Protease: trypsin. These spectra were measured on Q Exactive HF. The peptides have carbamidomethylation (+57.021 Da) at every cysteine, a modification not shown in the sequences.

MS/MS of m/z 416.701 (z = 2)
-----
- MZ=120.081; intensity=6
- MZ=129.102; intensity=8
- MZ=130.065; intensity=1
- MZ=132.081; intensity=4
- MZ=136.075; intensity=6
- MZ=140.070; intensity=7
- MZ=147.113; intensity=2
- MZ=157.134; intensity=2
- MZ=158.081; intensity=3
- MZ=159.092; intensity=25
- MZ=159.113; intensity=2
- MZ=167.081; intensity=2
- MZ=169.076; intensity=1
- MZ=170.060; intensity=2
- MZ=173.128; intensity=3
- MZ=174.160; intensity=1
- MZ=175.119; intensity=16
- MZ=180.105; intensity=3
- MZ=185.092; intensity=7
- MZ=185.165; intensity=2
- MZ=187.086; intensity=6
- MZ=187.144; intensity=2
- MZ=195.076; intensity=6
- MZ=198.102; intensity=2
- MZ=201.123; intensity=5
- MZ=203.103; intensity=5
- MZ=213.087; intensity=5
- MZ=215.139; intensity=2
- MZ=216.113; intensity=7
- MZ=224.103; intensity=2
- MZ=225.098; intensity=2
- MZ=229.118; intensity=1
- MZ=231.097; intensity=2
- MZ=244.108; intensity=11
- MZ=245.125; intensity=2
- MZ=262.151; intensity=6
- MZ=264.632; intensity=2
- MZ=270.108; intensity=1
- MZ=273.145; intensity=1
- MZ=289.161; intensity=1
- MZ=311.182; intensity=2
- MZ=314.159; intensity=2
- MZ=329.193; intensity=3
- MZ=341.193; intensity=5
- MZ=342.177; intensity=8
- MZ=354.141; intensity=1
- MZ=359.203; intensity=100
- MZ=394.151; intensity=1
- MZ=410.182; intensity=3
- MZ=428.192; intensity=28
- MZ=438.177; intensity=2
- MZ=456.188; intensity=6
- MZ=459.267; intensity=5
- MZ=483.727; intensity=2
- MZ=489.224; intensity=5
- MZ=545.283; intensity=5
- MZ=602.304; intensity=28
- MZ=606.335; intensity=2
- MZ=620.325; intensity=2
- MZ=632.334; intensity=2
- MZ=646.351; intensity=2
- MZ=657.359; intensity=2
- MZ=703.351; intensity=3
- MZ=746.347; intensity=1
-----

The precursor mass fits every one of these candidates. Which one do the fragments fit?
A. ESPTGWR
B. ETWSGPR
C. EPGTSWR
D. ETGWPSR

Which one? D, ETGWPSR. For the b and y ions, the match counts are 2 for A, 5 for B, 2 for C and 8 for D.

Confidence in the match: 0.99
Peak assignments: 159.092 [immonium W]; 167.081 [internal PS-H2O]; 175.119 [y1]; 185.092 [internal PS]; 203.103 [a2]; 213.087 [b2-H2O]; 216.113 [internal GW-CO]; 231.097 [b2]; 244.108 [internal GW]; 245.125 [y2-NH3]; 262.151 [y2]; 264.632 [y4-NH3 2+]; 270.108 [b3-H2O]; 273.145 [y4 2+]; 341.193 [y3-H2O]; 342.177 [y3-NH3]; 359.203 [y3]; 428.192 [internal GWPS]; 456.188 [b4-H2O]; 545.283 [y4]; 602.304 [y5]; 703.351 [y6]